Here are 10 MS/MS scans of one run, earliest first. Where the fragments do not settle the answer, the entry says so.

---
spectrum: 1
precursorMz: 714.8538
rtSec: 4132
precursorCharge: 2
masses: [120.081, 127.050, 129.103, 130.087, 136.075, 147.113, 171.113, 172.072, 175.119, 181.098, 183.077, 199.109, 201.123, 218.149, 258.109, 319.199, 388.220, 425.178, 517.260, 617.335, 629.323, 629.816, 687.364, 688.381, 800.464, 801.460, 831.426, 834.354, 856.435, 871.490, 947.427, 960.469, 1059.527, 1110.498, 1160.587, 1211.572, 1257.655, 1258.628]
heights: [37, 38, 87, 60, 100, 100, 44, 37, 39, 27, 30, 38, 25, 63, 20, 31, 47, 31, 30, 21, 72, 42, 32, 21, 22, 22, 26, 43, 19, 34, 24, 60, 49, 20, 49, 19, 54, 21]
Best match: GNPTVEVDLYTAK with a sodium ion in place of a proton (+21.982 Da); the site is not settled
Probability correct: 90%
Other contenders: none
Labelled peaks: 129.103 is y1-H2O, 130.087 is y1-NH3, 136.075 is imm(Y), 147.113 is y1, 171.113 is int. PT-CO, 172.072 is b2, 181.098 is int. PT-H2O, 199.109 is int. PT, 201.123 is y2-NH3, 218.149 is y2, 319.199 is y3, 629.323 is y11^2, 831.426 is y7, 834.354 is b8, 947.427 is b9, 960.469 is y8, 1059.527 is y9, 1110.498 is b10, 1160.587 is y10, 1211.572 is b11, 1257.655 is y11

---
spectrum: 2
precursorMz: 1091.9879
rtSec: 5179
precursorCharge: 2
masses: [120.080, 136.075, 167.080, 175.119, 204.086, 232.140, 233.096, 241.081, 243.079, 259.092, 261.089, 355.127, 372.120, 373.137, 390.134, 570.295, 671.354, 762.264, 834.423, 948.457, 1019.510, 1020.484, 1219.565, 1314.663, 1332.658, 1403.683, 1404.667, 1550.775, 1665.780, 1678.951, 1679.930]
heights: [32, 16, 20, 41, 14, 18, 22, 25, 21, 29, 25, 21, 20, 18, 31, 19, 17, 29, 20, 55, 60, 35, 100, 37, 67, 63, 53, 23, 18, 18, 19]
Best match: EMEENFALEAANYQD(-h2o)TIGR
Probability correct: 80%
Other contenders: EMEENFALEAANYQDT(-h2o)IGR (5%)
Localization is not certain.
Labelled peaks (first sequence): 120.080 is imm(F), 136.075 is imm(Y), 175.119 is y1, 232.140 is y2, 233.096 is a2, 241.081 is int. EE-H2O, 243.079 is b2-H2O, 259.092 is int. EE, 261.089 is b2, 355.127 is int. EEN-H2O, 372.120 is b3-H2O, 373.137 is int. EEN, 390.134 is b3, 671.354 is y6, 762.264 is b6-H2O, 834.423 is y7, 948.457 is y8, 1019.510 is y9, 1219.565 is y11, 1314.663 is y12-H2O, 1332.658 is y12, 1403.683 is y13, 1550.775 is y14

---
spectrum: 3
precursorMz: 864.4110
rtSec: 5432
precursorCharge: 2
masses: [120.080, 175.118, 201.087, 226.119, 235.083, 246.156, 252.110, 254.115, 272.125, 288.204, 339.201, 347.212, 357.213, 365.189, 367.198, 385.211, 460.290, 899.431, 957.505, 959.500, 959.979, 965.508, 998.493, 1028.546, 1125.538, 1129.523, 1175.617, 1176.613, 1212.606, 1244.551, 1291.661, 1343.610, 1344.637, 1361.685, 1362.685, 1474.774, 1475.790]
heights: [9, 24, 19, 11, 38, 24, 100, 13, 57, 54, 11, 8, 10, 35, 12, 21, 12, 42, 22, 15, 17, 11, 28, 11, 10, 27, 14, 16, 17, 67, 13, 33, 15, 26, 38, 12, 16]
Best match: EAALVDMVND(-h2o)GVEDLR
Probability correct: 40%
Other contenders: EAALVDMVNDGVED(-h2o)LR (40%)
Localization is not certain.
Labelled peaks (first sequence): 175.118 is y1, 201.087 is b2, 254.115 is b3-H2O, 272.125 is b3, 288.204 is y2, 357.213 is a4, 367.198 is b4-H2O, 385.211 is b4, 899.431 is y8, 998.493 is y9, 1129.523 is y10, 1244.551 is y11, 1343.610 is y12

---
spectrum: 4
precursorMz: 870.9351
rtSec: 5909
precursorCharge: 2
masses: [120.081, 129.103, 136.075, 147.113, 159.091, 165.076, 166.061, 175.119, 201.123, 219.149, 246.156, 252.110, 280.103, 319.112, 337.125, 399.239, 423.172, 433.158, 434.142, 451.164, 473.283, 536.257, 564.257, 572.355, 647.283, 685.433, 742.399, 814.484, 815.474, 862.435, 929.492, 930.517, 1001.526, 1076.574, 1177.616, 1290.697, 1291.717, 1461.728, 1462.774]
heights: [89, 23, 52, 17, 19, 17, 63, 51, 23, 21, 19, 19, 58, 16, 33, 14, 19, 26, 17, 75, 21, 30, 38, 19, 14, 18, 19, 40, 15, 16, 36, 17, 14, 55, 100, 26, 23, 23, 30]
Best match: (fo)-HNGNITFDEIVNIAR
Probability correct: 90%
Other contenders: none
Labelled peaks: 120.081 is imm(F), 166.061 is b1, 175.119 is y1, 246.156 is y2, 252.110 is a2, 280.103 is b2, 319.112 is b3-H2O, 337.125 is b3, 423.172 is a4, 433.158 is b4-H2O, 434.142 is b4-NH3, 451.164 is b4, 473.283 is y4, 536.257 is a5, 564.257 is b5, 572.355 is y5, 647.283 is b6-H2O, 685.433 is y6, 814.484 is y7, 862.435 is precursor-NH3^2, 929.492 is y8, 1076.574 is y9, 1177.616 is y10, 1290.697 is y11

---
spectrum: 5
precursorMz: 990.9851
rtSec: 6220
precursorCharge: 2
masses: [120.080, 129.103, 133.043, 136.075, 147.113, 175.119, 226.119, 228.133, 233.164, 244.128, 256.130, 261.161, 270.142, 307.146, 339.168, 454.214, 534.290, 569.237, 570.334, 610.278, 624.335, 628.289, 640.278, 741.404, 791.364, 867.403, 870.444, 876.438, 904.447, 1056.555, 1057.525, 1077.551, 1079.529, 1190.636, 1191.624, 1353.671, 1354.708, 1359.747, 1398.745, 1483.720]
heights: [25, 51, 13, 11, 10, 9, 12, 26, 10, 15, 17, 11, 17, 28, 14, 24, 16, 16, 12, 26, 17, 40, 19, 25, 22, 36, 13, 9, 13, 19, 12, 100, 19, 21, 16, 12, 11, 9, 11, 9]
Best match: (fo)-NLDKEYLPIGGLADFC(cam)K
Probability correct: 85%
Other contenders: none
Labelled peaks: 120.080 is imm(F), 129.103 is y1-H2O, 133.043 is imm(C(cam)), 136.075 is imm(Y), 147.113 is y1, 228.133 is a2, 244.128 is int. DK, 256.130 is b2, 307.146 is y2, 454.214 is y3, 534.290 is int. KEYL, 569.237 is y4, 610.278 is b5-H2O, 628.289 is b5, 640.278 is y5, 791.364 is b6, 867.403 is y8, 904.447 is b7, 1077.551 is y10, 1190.636 is y11, 1353.671 is y12

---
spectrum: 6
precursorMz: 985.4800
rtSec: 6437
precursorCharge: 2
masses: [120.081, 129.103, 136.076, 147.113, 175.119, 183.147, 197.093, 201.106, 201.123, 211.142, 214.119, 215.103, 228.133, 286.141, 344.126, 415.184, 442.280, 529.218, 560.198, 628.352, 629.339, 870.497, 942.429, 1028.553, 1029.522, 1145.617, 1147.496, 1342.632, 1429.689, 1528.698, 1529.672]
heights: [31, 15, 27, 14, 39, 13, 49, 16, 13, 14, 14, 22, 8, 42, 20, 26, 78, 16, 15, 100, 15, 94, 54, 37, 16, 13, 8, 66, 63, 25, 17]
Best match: no confident match

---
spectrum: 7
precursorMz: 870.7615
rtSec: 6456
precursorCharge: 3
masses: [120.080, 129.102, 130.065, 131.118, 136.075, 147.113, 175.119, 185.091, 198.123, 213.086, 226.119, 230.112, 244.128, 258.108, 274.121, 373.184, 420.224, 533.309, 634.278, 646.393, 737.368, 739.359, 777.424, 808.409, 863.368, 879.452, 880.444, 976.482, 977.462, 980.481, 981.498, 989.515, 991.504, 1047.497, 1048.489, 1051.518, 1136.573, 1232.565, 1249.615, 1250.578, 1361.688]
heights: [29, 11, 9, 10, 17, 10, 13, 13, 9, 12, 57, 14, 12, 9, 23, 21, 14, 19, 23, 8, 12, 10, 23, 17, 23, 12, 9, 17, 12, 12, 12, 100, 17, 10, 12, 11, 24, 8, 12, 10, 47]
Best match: GHN(-nh3)GWVTQIATTPQFPDMILSASR
Probability correct: 65%
Other contenders: none
Labelled peaks: 120.080 is imm(F), 175.119 is y1, 198.123 is int. PQ-CO, 226.119 is int. PQ, 420.224 is y4, 533.309 is y5, 634.278 is b6, 646.393 is y6, 777.424 is y7, 863.368 is b8, 976.482 is b9, 980.481 is y18-NH3^2, 989.515 is y9, 1047.497 is b10, 1136.573 is y10, 1232.565 is b12-NH3, 1249.615 is b12, 1361.688 is y12

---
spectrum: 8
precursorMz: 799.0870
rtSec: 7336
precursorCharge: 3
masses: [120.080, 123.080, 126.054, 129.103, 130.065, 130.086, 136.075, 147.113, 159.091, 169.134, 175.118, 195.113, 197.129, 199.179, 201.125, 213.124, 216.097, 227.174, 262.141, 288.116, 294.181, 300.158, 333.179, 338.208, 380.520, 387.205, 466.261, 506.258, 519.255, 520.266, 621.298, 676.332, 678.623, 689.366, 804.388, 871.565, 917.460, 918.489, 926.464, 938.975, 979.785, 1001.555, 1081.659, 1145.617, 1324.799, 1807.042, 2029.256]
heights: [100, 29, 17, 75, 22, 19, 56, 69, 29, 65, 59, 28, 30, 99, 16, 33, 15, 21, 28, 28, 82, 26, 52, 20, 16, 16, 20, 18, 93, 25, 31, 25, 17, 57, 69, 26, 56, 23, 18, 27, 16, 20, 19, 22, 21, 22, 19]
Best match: LIPPVPDDKFQDLLDAVWADK
Probability correct: 90%
Other contenders: none
Peptide ends: one end was not made by the enzyme
Labelled peaks: 120.080 is imm(F), 129.103 is y1-H2O, 130.086 is y1-NH3, 147.113 is y1, 159.091 is imm(W), 169.134 is int. PV-CO, 195.113 is int. PP, 197.129 is int. PV, 199.179 is a2, 227.174 is b2, 262.141 is y2, 294.181 is int. PPV, 333.179 is y3, 506.258 is int. PPVPD, 519.255 is y4, 689.366 is y6, 804.388 is y7, 917.460 is y8

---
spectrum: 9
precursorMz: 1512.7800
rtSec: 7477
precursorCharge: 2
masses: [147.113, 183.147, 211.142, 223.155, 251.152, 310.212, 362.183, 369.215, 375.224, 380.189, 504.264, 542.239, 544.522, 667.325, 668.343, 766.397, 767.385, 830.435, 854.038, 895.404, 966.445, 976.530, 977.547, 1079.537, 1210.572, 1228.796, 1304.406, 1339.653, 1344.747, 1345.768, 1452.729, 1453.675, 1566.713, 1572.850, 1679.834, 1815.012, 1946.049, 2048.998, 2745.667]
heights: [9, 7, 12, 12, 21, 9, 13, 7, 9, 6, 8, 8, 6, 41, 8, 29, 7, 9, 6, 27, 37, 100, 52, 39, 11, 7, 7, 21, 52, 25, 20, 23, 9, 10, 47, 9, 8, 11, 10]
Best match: HLEGLSEEAIMELNLPTGIPIVYELDK at M+1
Probability correct: 85%
Other contenders: HLEGLSEEAIMELN(deam)LPTGIPIVYELDK (5%)
A deamidated peptide is hard to tell from a heavier isotope of the unmodified one.
Labelled peaks (first sequence): 147.113 is y1, 183.147 is int. LP-CO, 211.142 is int. LP, 223.155 is a2, 251.152 is b2, 310.212 is int. PIV, 362.183 is b3-H2O, 369.215 is int. LPTG, 375.224 is y3, 380.189 is b3, 504.264 is y4, 667.325 is y5, 766.397 is y6, 895.404 is b8, 966.445 is b9, 976.530 is y8, 1079.537 is b10, 1210.572 is b11, 1344.747 is y12, 1452.729 is b13, 1679.834 is b15

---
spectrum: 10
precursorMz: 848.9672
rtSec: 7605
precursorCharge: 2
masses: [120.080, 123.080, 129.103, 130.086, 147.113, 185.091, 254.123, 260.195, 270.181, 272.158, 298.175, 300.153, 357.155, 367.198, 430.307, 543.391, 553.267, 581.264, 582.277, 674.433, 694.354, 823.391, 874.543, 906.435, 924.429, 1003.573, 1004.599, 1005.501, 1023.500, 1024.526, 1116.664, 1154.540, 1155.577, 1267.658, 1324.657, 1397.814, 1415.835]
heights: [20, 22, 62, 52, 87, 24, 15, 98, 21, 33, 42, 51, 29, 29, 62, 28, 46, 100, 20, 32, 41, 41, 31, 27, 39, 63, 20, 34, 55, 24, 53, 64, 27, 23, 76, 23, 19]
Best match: (fo)-SALSGHLETVMLGLLK
Probability correct: 65%
Other contenders: none
Labelled peaks: 129.103 is y1-H2O, 130.086 is y1-NH3, 147.113 is y1, 260.195 is y2, 272.158 is a3, 300.153 is b3, 430.307 is y4, 543.391 is y5, 553.267 is a6, 581.264 is b6, 674.433 is y6, 694.354 is b7, 823.391 is b8, 874.543 is y8, 906.435 is b9-H2O, 924.429 is b9, 1003.573 is y9, 1005.501 is b10-H2O, 1023.500 is b10, 1116.664 is y10, 1154.540 is b11, 1267.658 is b12, 1324.657 is b13

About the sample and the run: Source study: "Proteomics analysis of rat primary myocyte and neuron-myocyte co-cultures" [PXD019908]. Source species: Rattus norvegicus. The study asks how sympathetic neurons affect cardiomyocyte network dynamics and conduction, using neonatal rat cardiomyocyte monocultures and sympathetic stellate neuron–cardiomyocyte co-cultures. Label-free proteomics compared co-cultures with myocyte monocultures. Only the co-culture runs are in this set. Experimental condition: material: neonatal cardiomyocyte and sympathetic neuron co-culture cells; treatment: co-culture with sympathetic stellate neurons. Peptides were generated by digestion with trypsin. The spectra were recorded on Q Exactive.